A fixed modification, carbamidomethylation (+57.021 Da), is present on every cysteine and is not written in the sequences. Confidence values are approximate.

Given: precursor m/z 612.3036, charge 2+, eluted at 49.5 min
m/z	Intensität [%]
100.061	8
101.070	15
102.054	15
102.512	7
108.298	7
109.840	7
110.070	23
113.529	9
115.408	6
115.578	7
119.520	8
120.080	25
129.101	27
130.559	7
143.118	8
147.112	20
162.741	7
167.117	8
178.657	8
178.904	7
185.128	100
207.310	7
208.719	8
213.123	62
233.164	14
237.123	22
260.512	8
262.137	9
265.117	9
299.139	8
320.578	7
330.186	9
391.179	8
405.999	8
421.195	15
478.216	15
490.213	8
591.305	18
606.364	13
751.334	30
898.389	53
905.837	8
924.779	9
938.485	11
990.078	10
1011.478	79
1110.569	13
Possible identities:
  [Acetyl]-AVLFCLSEDK (almost certain, 99%)
Mods: acetylation on the N-terminus; Elemental formula: C54H86N12O18S; Cleavages seen: 9 of 9; Source protein: Cofilin-1 (CFL1, P23528); Residues: 35-44; Species: Homo sapiens; Observed mass: 1222.593 Da
Fragment ions: 102.054 (Imm-E) | 120.080 (Imm-F) | 129.101 (y1-18) | 147.112 (y1) | 185.128 (a2) | 213.123 (b2) | 262.137 (y2) | 391.179 (y3) | 478.216 (y4) | 591.305 (y5) | 751.334 (y6) | 898.389 (y7) | 1011.478 (y8) | 1110.569 (y9)

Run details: Sample organism: Homo sapiens. The peptides result from digestion with trypsin. Note that fragmentation was by HCD.